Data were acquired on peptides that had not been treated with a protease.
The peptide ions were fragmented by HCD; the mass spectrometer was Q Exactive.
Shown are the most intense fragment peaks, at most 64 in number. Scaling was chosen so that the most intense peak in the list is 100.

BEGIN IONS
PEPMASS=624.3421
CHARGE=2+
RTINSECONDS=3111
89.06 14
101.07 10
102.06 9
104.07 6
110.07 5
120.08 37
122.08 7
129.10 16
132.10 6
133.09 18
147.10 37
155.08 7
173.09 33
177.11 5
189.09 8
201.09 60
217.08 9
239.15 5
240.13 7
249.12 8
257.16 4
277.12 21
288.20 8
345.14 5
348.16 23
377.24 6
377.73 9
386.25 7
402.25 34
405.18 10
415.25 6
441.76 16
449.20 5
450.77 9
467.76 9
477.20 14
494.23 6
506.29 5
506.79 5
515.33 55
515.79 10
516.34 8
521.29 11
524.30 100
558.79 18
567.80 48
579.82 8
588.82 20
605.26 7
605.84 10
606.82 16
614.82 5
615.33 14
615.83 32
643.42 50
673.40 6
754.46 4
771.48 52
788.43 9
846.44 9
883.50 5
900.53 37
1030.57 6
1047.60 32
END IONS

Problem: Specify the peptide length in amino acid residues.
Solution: It contains 10 residues.

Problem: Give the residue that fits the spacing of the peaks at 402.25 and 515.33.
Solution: The gap equals 113.08 and corresponds to leucine or isoleucine (L/I), which has a residue mass of 113.08.

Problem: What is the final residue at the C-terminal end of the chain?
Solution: Leucine or isoleucine, L/I.

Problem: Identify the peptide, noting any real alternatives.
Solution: AEFEQKINRL (almost certain)

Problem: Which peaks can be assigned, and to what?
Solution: {"y8^2+": 524.30, "b2": 201.09, "y4": 515.33, "y6": 771.48, "y5": 643.42, "immonium F": 120.08, "y7": 900.53, "y3": 402.25, "a2": 173.09, "y8": 1047.60, "precursor-17^2+": 615.83, "b3": 348.16, "internal-EF": 277.12, "y9^2+": 588.82, "b9^2+": 558.79, "y7-18^2+": 441.76, "precursor-18^2+": 615.33, "b4": 477.20, "immonium Q": 101.07, "y8-17^2+": 515.79, "internal-FEQ": 405.18, "immonium E": 102.06, "y6-17^2+": 377.73, "y7^2+": 450.77, "b7": 846.44, "y9-18^2+": 579.82, "internal-EF-28": 249.12, "y2": 288.20, "b5": 605.26, "y6^2+": 386.25, "y8-17": 1030.57, "y1": 132.10, "y7-17": 883.50, "a4": 449.20, "y6-17": 754.46, "internal-QK": 257.16}

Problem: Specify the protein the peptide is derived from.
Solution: Pericentriolar material 1 protein (PCM1, Q15154), residues 653 to 662.

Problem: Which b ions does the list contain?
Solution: b2, b3, b4, b5, b7 and b9.

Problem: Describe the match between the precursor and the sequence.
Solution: Since the calculated m/z is 624.3408, the error works out to +2.1 ppm.